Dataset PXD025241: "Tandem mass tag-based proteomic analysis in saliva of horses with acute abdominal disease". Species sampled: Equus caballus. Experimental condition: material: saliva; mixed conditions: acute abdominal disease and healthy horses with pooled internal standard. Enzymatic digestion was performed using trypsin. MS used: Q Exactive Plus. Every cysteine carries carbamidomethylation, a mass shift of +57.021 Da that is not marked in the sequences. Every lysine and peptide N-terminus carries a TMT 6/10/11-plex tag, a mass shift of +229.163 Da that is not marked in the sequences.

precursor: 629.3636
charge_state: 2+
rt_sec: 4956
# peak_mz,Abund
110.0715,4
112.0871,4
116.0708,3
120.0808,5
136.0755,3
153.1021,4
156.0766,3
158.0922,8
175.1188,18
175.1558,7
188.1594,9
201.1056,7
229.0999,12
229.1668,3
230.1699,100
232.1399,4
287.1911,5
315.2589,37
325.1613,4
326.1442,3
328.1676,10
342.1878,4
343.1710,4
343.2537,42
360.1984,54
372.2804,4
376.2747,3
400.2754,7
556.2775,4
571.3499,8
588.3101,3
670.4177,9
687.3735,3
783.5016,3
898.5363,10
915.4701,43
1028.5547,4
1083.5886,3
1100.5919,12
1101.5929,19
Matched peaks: {"y1": 175.1188, "y2": 232.1399, "y3": 360.1984, "y5": 588.3101, "y6": 687.3735, "y8": 915.4701, "b1": 343.2537, "b3": 571.3499, "b4": 670.4177, "b5": 783.5016, "b6": 898.5363, "b8": 1083.5886, "y1-NH3": 158.0922, "y3-H2O": 342.1878, "y3-NH3": 343.1710, "a1": 315.2589, "int PM-CO": 201.1056, "int PM": 229.0999, "int PMV": 328.1676, "int PMVLD": 556.2775, "imm(R-NH3)": 112.0871, "whole tag": 230.1699}
Interpretation: LPMVLDQGR 99%
Modifications: only the fixed ones | Precursor mass error: +1.0 ppm | Intensity explained: 79% | Cleavages seen: 7 of 8 | Protein match: Fc gamma binding protein (FCGBP, A0A3Q2I7S8) | Protein positions: 1041-1049 | Precursor neutral mass: 1256.713 Da | Residues the ladder does not order: P2-M3